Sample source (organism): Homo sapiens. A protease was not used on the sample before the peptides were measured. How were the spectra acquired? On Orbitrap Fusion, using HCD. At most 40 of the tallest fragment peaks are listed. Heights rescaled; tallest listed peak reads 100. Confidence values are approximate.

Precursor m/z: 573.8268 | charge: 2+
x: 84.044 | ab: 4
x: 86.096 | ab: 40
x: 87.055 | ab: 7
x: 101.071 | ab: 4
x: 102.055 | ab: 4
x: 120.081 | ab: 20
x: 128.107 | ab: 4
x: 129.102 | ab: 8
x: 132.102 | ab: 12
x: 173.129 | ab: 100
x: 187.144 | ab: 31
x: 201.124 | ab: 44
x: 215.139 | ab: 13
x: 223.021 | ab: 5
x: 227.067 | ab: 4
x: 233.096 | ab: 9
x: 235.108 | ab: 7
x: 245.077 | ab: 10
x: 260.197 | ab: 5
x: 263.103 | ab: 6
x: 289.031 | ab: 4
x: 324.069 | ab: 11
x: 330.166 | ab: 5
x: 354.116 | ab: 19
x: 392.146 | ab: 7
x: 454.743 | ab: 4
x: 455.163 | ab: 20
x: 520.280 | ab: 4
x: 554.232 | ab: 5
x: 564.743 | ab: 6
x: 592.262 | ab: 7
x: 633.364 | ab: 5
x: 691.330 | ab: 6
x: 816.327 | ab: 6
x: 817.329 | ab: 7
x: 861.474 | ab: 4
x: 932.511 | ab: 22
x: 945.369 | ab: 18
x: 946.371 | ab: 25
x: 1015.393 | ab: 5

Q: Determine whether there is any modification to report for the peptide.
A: No, there is none to report.

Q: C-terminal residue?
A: Leucine or isoleucine (L/I)

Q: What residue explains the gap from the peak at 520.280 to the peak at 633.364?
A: Gap 113.084: leucine or isoleucine (L/I), residue mass 113.084.

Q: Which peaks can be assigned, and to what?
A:
| m/z | ion |
|---|---|
| 132.102 | y1 +L |
| 260.197 | y2 +K |
| 520.280 | y4 +ME |
| 633.364 | y5 +I |
| 861.474 | y7 +DI |
| 932.511 | y8 +A |
| 215.139 | b2 +TL |
| 187.144 | a2 |
| 84.044 | E-H2O immonium |
| 86.096 | L/I immonium |
| 102.055 | E immonium |

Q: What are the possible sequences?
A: TLADIIMEKL - 0.99